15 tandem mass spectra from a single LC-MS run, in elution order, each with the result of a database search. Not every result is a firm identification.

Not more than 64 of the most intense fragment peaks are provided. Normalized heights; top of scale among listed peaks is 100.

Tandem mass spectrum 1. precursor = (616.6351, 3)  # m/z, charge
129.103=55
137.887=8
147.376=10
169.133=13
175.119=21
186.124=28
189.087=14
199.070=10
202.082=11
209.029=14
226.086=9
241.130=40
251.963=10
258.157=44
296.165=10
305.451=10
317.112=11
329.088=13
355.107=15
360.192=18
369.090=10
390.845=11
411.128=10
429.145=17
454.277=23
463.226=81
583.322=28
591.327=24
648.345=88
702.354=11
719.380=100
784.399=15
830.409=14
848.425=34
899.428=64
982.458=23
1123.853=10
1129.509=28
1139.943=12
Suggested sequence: TRPVESNDTEAGKSSNR [high, 99%]
Chemical formula: C72H122N26O31; Measured neutral mass: 1846.883 Da; Termini: one end was not made by the enzyme
What each peak is: 719.380 -> y7 | 648.345 -> y6 | 463.226 -> y4 | 899.428 -> b8 | 258.157 -> b2 | 241.130 -> b2-NH3 | 848.425 -> y8 | 186.124 -> int(GK) | 583.322 -> b5 | 1129.509 -> b10 | 591.327 -> y5 | 982.458 -> b9-H2O | 454.277 -> b4 | 175.119 -> y1 | 360.192 -> y7++ | 784.399 -> b7 | 830.409 -> y8-H2O | 202.082 -> int(SN) | 702.354 -> y7-NH3 | 317.112 -> int(SND) | 296.165 -> y5++

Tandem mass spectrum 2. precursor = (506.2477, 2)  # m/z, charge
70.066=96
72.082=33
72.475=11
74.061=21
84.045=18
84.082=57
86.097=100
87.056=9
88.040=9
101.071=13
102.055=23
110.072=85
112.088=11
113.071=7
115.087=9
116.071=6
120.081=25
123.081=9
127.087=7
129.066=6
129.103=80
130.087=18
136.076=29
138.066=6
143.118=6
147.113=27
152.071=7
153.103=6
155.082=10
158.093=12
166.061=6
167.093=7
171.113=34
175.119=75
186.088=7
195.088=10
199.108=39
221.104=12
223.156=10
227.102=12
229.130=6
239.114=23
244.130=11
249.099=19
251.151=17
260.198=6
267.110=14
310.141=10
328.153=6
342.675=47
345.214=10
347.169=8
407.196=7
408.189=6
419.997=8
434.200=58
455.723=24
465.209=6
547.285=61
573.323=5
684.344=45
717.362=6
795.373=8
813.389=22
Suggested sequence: TPEHLSGDR [high, 99%]
Chemical formula: C41H66N14O16; Measured neutral mass: 1010.481 Da; Termini: one end was not made by the enzyme
What each peak is: 86.097 -> immonium L/I | 70.066 -> immonium P | 110.072 -> immonium H | 175.119 -> y1 | 547.285 -> y5 | 434.200 -> y4 | 342.675 -> y6++ | 684.344 -> y6 | 199.108 -> b2 | 171.113 -> a2 | 455.723 -> y8++ | 239.114 -> int(EH-CO) | 102.055 -> immonium E | 813.389 -> y7 | 74.061 -> a1 | 249.099 -> int(EH-H2O) | 84.045 -> immonium E-H2O | 251.151 -> int(HL) | 267.110 -> int(EH) | 227.102 -> int(PE) | 158.093 -> y1-NH3 | 112.088 -> immonium R-NH3 | 310.141 -> b3-H2O | 223.156 -> int(HL-CO) | 88.040 -> immonium D | 347.169 -> y3 | 795.373 -> y7-H2O | 407.196 -> y7++ | 465.209 -> b4 | 328.153 -> b3

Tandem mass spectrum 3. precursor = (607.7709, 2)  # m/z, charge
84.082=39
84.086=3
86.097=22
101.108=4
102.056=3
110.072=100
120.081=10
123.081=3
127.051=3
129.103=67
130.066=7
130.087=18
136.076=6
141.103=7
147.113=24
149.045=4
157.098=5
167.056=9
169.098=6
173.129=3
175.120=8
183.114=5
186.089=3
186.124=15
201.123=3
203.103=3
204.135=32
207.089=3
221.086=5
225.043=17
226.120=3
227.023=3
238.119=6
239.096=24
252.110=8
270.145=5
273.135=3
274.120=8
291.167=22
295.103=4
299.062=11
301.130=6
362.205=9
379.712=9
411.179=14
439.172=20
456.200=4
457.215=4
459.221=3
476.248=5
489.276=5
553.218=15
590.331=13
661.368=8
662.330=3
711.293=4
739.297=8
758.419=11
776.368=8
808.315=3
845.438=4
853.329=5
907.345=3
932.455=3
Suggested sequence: D[Dehydrated]GFHNWNASGK [fairly high, 85%]
Chemical formula: C54H71N17O16; Measured neutral mass: 1213.527 Da
What each peak is: 110.072 -> immonium H | 129.103 -> y1-H2O | 84.082 -> immonium K-NH3 | 204.135 -> y2 | 147.113 -> y1 | 291.167 -> y3 | 439.172 -> b4 | 130.087 -> y1-NH3 | 186.124 -> y2-H2O | 553.218 -> b5 | 411.179 -> a4 | 120.081 -> immonium F | 362.205 -> y4 | 274.120 -> a3 | 252.110 -> int(HN) | 776.368 -> y7 | 739.297 -> b6 | 301.130 -> int(NW) | 476.248 -> y5 | 101.108 -> immonium K | 456.200 -> int(GFHN) | 457.215 -> y8++ | 127.051 -> a2 | 662.330 -> y6 | 459.221 -> y5-NH3 | 907.345 -> b8-NH3 | 186.089 -> int(NA) | 273.135 -> int(NW-CO)

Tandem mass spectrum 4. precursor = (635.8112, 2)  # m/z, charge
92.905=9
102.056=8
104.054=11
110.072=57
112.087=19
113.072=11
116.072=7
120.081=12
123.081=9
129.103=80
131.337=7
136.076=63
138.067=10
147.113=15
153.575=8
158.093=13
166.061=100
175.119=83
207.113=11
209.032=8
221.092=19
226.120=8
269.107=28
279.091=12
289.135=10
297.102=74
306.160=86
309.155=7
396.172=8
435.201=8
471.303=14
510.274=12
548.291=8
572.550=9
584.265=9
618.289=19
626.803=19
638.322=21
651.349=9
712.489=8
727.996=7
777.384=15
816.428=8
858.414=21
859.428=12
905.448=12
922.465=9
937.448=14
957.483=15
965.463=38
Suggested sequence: [Formyl]-HMVGNRIEMR [fairly high, 90%]
Chemical formula: C51H87N19O15S2; Measured neutral mass: 1269.608 Da
What each peak is: 166.061 -> b1 | 306.160 -> y2 | 175.119 -> y1 | 297.102 -> b2 | 110.072 -> immonium H | 965.463 -> b8 | 269.107 -> a2 | 112.087 -> immonium R-NH3 | 626.803 -> prec-H2O++ | 158.093 -> y1-NH3 | 279.091 -> b2-H2O | 104.054 -> immonium M | 289.135 -> y2-NH3 | 138.067 -> a1 | 435.201 -> y3 | 548.291 -> y4 | 102.056 -> immonium E | 396.172 -> b3

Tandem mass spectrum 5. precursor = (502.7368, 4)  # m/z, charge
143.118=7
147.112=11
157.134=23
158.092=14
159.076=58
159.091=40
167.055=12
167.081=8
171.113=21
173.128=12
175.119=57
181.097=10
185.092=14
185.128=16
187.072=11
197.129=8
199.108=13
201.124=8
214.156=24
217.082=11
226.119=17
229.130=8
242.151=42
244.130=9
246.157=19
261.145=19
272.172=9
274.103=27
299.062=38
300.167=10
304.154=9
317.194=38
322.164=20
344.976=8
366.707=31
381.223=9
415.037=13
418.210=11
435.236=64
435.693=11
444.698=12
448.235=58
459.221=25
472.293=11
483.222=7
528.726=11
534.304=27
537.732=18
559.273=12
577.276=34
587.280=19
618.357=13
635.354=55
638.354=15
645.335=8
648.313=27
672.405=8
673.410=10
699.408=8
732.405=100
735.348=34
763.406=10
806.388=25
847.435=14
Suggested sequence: [Formyl]-HRHQWDADKASAEMAAR [fairly high, 90%]
Chemical formula: C83H126N30O27S; Measured neutral mass: 2006.918 Da
What each peak is: 448.235 -> y4 | 175.119 -> y1 | 159.091 -> immonium W | 317.194 -> y3 | 735.348 -> y7 | 577.276 -> y5 | 648.313 -> y6 | 806.388 -> y8 | 459.221 -> b3 | 322.164 -> b2 | 587.280 -> b4 | 246.157 -> y2 | 537.732 -> b8++ | 158.092 -> y1-NH3 | 559.273 -> y5-H2O | 444.698 -> b6++ | 528.726 -> b8-H2O++ | 435.693 -> b6-H2O++ | 300.167 -> y3-NH3 | 304.154 -> b2-H2O | 229.130 -> y2-NH3

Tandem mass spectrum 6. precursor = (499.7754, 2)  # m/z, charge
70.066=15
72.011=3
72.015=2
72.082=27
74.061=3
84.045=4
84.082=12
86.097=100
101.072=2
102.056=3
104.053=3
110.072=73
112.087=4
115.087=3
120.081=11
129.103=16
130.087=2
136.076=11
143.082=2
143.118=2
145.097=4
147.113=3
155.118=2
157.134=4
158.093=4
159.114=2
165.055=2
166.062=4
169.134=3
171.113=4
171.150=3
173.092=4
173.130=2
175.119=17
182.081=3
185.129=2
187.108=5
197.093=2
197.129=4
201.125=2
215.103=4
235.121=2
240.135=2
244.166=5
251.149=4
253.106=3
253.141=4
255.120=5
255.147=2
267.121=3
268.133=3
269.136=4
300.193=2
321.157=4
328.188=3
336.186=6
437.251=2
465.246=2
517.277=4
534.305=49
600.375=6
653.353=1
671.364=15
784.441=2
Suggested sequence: [Formyl]-SVIHPVYR [fairly high, 85%]
Chemical formula: C46H71N13O12; Measured neutral mass: 997.536 Da
What each peak is: 86.097 -> immonium L/I | 110.072 -> immonium H | 534.305 -> y4 | 72.082 -> immonium V | 175.119 -> y1 | 70.066 -> immonium P | 671.364 -> y5 | 136.076 -> immonium Y | 336.186 -> y5++ | 187.108 -> a2 | 215.103 -> b2 | 251.149 -> int(IH) | 517.277 -> y4-NH3 | 321.157 -> y2-NH3 | 197.129 -> int(PV) | 112.087 -> immonium R-NH3 | 158.093 -> y1-NH3 | 169.134 -> int(PV-CO) | 328.188 -> b3 | 235.121 -> int(HP) | 465.246 -> b4 | 197.093 -> b2-H2O | 437.251 -> y3 | 784.441 -> y6 | 300.193 -> a3

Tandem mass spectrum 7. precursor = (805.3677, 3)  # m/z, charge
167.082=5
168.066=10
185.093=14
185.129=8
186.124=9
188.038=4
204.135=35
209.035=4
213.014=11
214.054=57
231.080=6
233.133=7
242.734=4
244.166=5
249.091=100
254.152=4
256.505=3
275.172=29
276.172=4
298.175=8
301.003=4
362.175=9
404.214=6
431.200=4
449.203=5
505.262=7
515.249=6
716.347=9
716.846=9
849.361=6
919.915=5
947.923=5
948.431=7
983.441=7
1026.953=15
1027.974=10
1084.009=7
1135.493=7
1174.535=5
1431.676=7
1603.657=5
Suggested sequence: TM[Oxidation]ISAGGYADTRPVES[Formyl]NDTEAGK [medium, 80%]; TM[Oxidation]ISAGGYADTRPVESNDT[Formyl]EAGK [very low, 5%]
Measured neutral mass: 2413.081 Da
What each peak is, taking the likeliest candidate: 249.091 -> b2 | 204.135 -> y2 | 275.172 -> y3 | 1026.953 -> y20++ | 185.093 -> b2-CH4SO | 716.846 -> y13++ isotope | 716.347 -> y13++ | 186.124 -> y2-H2O | 362.175 -> b3 | 298.175 -> b3-CH4SO | 505.262 -> y5 | 948.431 -> y18++ isotope | 1431.676 -> y13 | 983.441 -> y19++ | 849.361 -> y8 | 231.080 -> b2-H2O | 404.214 -> y4 | 1174.535 -> y11 | 449.203 -> b4 | 947.923 -> y18++ | 431.200 -> b4-H2O

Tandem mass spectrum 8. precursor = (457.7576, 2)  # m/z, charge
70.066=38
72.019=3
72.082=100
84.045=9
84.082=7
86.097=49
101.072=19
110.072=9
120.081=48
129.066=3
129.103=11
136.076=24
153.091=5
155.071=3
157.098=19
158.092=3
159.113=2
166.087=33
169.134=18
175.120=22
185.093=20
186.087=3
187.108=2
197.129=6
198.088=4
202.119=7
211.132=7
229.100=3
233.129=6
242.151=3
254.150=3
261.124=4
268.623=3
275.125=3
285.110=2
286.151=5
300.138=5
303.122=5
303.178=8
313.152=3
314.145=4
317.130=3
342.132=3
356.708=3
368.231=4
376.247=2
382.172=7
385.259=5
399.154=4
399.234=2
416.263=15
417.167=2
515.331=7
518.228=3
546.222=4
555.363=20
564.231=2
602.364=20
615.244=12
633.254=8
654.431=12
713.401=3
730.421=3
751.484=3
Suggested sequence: [Formyl]-GVQSVLQR [fairly high, 85%]
Chemical formula: C38H67N13O13; Measured neutral mass: 913.501 Da
What each peak is: 72.082 -> immonium V | 86.097 -> immonium L/I | 175.120 -> y1 | 185.093 -> b2 | 602.364 -> y5 | 157.098 -> a2 | 101.072 -> immonium Q | 416.263 -> y3 | 84.045 -> immonium Q-NH3 | 303.178 -> y2 | 382.172 -> b4-H2O | 515.331 -> y4 | 286.151 -> y2-NH3 | 356.708 -> y6-H2O++ | 713.401 -> y6-NH3 | 313.152 -> b3 | 730.421 -> y6 | 242.151 -> int(LQ) | 158.092 -> y1-NH3 | 159.113 -> int(SV-CO) | 399.234 -> y3-NH3 | 187.108 -> int(SV)

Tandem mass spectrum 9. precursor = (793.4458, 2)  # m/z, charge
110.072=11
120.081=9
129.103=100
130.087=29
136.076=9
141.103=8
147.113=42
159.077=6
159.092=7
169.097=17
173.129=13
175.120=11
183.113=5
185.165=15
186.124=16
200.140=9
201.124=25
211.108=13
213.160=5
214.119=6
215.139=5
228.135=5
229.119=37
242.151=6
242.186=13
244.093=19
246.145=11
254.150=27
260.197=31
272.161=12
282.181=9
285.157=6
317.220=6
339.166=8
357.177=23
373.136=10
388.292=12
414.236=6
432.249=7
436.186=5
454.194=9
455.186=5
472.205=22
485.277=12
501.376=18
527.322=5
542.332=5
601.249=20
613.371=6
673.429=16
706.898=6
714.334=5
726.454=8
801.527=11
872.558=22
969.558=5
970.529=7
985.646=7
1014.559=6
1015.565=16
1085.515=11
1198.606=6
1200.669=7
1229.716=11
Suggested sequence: [Formyl]-SLQDEIAKGDIKLK [medium, 80%]
Measured neutral mass: 1584.877 Da
What each peak is: 129.103 -> y1-H2O | 147.113 -> y1 | 229.119 -> b2 | 260.197 -> y2 | 130.087 -> y1-NH3 | 201.124 -> a2 | 357.177 -> b3 | 472.205 -> b4 | 872.558 -> y8 | 601.249 -> b5 | 244.093 -> int(QD) | 501.376 -> y4 | 186.124 -> int(KG) | 673.429 -> y6 | 211.108 -> b2-H2O | 242.186 -> y2-H2O | 388.292 -> y3 | 1085.515 -> b10 | 801.527 -> y7 | 1229.716 -> y11 | 373.136 -> int(QDE) | 200.140 -> int(AK) | 454.194 -> b4-H2O | 339.166 -> b3-H2O | 985.646 -> y9 | 242.151 -> int(LQ) | 1198.606 -> b11 | 414.236 -> int(KGDI) | 714.334 -> b6

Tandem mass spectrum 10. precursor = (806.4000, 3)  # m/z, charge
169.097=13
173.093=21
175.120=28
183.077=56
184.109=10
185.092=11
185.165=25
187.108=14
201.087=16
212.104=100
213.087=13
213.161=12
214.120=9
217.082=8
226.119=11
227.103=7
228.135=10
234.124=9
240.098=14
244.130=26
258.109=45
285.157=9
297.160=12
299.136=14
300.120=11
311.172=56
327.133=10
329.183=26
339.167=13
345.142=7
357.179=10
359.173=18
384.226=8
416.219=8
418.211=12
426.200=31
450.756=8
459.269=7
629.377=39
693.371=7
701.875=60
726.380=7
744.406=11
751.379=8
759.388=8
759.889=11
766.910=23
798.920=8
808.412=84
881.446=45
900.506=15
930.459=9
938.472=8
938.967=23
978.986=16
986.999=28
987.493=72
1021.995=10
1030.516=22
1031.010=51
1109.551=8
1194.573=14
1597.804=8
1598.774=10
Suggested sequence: EAGVSPN[Deamidated]FPDTSLSNRDVAGGGLR [low, 45%]; EAGVSPNFPDTSLSN[Deamidated]RDVAGGGLR [low, 40%]
Measured neutral mass: 2416.178 Da
What each peak is, taking the likeliest candidate: 987.493 -> y19++ | 701.875 -> y14++ | 183.077 -> b2-H2O | 1031.010 -> y20++ | 881.446 -> y17++ | 258.109 -> b3 | 629.377 -> y7 | 426.200 -> b5-H2O | 175.120 -> y1 | 244.130 -> int(GVS) | 329.183 -> a4 | 938.967 -> y18++ | 173.093 -> a2 | 201.087 -> b2 | 978.986 -> y19-NH3++ | 900.506 -> y9 | 240.098 -> b3-H2O | 187.108 -> int(VS) | 339.167 -> b4-H2O | 213.087 -> int(PN[Deamidated]) | 169.097 -> int(VS-H2O) | 185.092 -> int(SP) | 300.120 -> int(SPN[Deamidated]) | 744.406 -> y8 | 226.119 -> int(GVS-H2O) | 759.889 -> y15++ isotope | 228.135 -> int(AGV) | 357.179 -> b4 | 1021.995 -> y20-H2O++ | 285.157 -> int(VAGG) | 930.459 -> y18-NH3++ | 759.388 -> y15++ | 1597.804 -> y16-NH3 | 450.756 -> y9++ | 798.920 -> y16-H2O++ | 217.082 -> int(DT) | 459.269 -> y5 | 693.371 -> y14-NH3++

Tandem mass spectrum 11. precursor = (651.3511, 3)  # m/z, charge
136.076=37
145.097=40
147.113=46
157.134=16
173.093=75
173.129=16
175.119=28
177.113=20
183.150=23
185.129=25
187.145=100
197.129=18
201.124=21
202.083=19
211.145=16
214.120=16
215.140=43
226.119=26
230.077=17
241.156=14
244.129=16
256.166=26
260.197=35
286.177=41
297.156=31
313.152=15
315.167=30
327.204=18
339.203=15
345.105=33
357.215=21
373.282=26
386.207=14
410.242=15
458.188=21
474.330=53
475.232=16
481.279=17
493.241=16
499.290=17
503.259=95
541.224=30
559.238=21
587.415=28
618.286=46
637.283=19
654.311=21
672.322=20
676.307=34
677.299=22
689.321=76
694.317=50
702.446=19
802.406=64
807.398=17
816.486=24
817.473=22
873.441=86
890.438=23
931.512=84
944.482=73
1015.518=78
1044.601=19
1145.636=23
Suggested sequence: NSKYNSLTIN[Deamidated]NDITLLK [medium, 65%]; NSKYNSLTINN[Deamidated]DITLLK [very low, 35%]
Measured neutral mass: 1951.031 Da
What each peak is, taking the likeliest candidate: 187.145 -> y3++ | 931.512 -> y8 | 474.330 -> y4 | 694.317 -> b6 | 147.113 -> y1 | 136.076 -> immonium Y | 260.197 -> y2 | 676.307 -> b6-H2O | 345.105 -> int(N[Deamidated]ND) | 297.156 -> int(NSL-H2O) | 315.167 -> int(NSL) | 587.415 -> y5 | 373.282 -> y3 | 816.486 -> y7 | 1145.636 -> y10 | 890.438 -> b8-H2O | 458.188 -> int(IN[Deamidated]ND) | 202.083 -> b2 | 1044.601 -> y9 | 702.446 -> y6 | 807.398 -> b7 | 493.241 -> b4 | 475.232 -> b4-H2O | 313.152 -> b3-NH3

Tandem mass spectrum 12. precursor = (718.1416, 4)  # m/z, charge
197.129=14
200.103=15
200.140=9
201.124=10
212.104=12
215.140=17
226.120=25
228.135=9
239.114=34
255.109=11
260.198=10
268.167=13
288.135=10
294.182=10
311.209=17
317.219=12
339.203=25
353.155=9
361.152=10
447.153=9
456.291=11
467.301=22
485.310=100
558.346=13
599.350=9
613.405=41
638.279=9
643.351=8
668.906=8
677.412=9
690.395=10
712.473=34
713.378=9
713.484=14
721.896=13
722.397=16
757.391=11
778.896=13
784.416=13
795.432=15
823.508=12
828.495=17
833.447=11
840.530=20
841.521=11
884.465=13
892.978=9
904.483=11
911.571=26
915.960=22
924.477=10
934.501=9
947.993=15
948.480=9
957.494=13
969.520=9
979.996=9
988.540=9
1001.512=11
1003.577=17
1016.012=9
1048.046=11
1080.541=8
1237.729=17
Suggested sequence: DRLTINM[Oxidation]VDRVLFD[Dehydrated]SGQAQVKPAGLK [very low, 30%]; DRLTINM[Oxidation]VDRVLFDS[Dehydrated]GQAQVKPAGLK [very low, 10%]
Measured neutral mass: 2868.537 Da
What each peak is, taking the likeliest candidate: 485.310 -> y5 | 613.405 -> y6 | 712.473 -> y7 | 911.571 -> y9 | 226.120 -> int(PAG) | 339.203 -> int(PAGL) | 915.960 -> b16++ | 840.530 -> y8 | 722.397 -> b12++ isotope | 795.432 -> b13++ | 721.896 -> b12++ | 823.508 -> y8-NH3 | 317.219 -> y3 | 255.109 -> b2-NH3 | 456.291 -> y9++ | 260.198 -> y2 | 979.996 -> b17++ | 713.378 -> b12-NH3++ | 599.350 -> b5

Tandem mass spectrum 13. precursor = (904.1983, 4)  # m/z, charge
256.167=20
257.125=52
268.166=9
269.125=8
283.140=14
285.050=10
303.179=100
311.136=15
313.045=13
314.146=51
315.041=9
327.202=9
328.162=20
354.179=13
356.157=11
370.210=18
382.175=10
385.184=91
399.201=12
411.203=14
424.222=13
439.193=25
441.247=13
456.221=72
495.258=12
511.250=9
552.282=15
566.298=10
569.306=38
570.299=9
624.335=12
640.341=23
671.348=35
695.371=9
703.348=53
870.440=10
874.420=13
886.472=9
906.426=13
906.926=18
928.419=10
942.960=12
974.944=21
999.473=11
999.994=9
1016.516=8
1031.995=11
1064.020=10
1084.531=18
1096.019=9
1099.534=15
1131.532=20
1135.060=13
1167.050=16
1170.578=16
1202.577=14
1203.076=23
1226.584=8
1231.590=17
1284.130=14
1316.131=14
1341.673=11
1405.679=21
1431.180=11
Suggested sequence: [Carbamidomethyl]-AANAALALTEGGLAAAEIHGYADTRPVM[Oxidation]ANTTDAGR [low, 40%]
Measured neutral mass: 3612.764 Da
What each peak is: 303.179 -> y3 | 385.184 -> b4 | 456.221 -> b5 | 703.348 -> y13++ | 257.125 -> int(ANA) | 314.146 -> b3 | 569.306 -> b6 | 671.348 -> y13-CH4SO++ | 439.193 -> b5-NH3 | 640.341 -> b7 | 1203.076 -> y23++ isotope | 974.944 -> y18++ | 1405.679 -> y13 | 328.162 -> int(ANAA) | 1131.532 -> y21++ | 256.167 -> int(AAL) | 370.210 -> int(NAAL) | 906.926 -> y17++ isotope | 1170.578 -> y23-CH4SO++ | 1167.050 -> y22++ | 552.282 -> b6-NH3 | 1099.534 -> y21-CH4SO++ | 1284.130 -> y26-CH4SO++ | 1202.577 -> y23++ | 1316.131 -> y26++ | 874.420 -> y17-CH4SO++ | 906.426 -> y17++ | 1135.060 -> y22-CH4SO++ | 1431.180 -> y28++ | 1064.020 -> y20-CH4SO++ | 1096.019 -> y20++ | 327.202 -> int(AALA)

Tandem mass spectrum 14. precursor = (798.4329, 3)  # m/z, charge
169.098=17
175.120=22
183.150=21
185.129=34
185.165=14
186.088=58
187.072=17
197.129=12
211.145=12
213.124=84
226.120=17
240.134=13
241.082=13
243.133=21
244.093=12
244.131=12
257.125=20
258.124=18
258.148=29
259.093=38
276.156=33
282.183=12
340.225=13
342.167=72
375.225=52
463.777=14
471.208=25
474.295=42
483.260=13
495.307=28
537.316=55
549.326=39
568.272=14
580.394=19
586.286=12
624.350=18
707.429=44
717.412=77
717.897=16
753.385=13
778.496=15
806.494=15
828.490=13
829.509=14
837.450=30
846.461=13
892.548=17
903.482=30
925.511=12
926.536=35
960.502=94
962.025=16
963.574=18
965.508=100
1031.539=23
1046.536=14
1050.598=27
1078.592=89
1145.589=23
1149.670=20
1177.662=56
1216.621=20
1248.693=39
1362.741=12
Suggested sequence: [Formyl]-ALEEPIRQIVANAGGEGSVVVEK [fairly high, 85%]
Chemical formula: C103H173N29O36; Measured neutral mass: 2392.277 Da
What each peak is: 965.508 -> b8 | 960.502 -> y10 | 1078.592 -> b9 | 213.124 -> b2 | 717.412 -> y7 | 342.167 -> b3 | 186.088 -> int(AN) | 1177.662 -> b10 | 375.225 -> y3 | 474.295 -> y4 | 1248.693 -> b11 | 259.093 -> int(EE) | 185.129 -> a2 | 276.156 -> y2 | 903.482 -> y9 | 837.450 -> b7 | 258.148 -> y2-H2O | 495.307 -> int(PIRQ) | 1050.598 -> a9 | 471.208 -> b4 | 1031.539 -> y11 | 1145.589 -> y12 | 243.133 -> int(LE) | 183.150 -> int(PI-CO) | 257.125 -> int(ANA) | 1216.621 -> y13 | 1149.670 -> a10 | 226.120 -> int(GSV-H2O) | 187.072 -> int(GE) | 483.260 -> b8++ | 846.461 -> y8 | 241.082 -> int(EE-H2O) | 1362.741 -> b12 | 244.131 -> int(GSV) | 244.093 -> int(GGE) | 211.145 -> int(PI)

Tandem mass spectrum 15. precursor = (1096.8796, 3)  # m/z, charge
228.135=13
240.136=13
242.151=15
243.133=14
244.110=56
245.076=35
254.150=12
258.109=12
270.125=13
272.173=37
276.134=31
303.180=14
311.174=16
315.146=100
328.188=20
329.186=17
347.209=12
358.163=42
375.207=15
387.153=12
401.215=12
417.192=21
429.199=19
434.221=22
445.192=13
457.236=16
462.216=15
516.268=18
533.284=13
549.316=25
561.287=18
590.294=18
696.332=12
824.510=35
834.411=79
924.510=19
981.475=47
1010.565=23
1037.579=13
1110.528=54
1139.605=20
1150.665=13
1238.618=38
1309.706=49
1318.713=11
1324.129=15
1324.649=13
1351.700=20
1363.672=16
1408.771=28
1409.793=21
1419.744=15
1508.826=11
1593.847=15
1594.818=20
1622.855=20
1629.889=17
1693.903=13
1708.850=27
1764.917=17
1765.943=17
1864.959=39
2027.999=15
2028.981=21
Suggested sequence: WGAFVAADELAQYGVDELLKEFPFGTEGAR selected as M+2 [high, 99%]
Chemical formula: C152H220N36O46; Measured neutral mass: 3287.617 Da (M+2 peak)
What each peak is: 315.146 -> b3 | 834.411 -> y8 | 244.110 -> b2 | 1110.528 -> y10 | 981.475 -> y9 | 358.163 -> int(DEL) | 1864.959 -> y17 | 1238.618 -> y11 | 276.134 -> int(GAF) | 1708.850 -> y15 | 434.221 -> a4 | 1351.700 -> y12 | 429.199 -> int(ADEL) | 561.287 -> b5 | 590.294 -> y6 | 1363.672 -> y25++ | 462.216 -> b4 | 2027.999 -> y18 | 242.151 -> int(VAA) | 1593.847 -> y14 | 375.207 -> int(GAFV) | 303.180 -> y3 | 387.153 -> int(AADE) | 258.109 -> int(AAD)

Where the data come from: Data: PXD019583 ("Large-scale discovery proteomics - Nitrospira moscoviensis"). Organism of origin: Nitrospira moscoviensis. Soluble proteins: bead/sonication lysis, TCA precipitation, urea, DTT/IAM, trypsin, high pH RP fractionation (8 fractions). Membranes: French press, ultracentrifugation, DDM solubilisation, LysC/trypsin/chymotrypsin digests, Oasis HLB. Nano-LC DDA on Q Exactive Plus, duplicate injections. The sample: strain: M-1; genome: NZ_CP011801.1; material: cells; medium: NOB mineral salts medium with nitrite; setting: membrane bioreactor, steady state; extract: membrane protein fraction (DDM solubilised). Proteolytic enzyme: trypsin.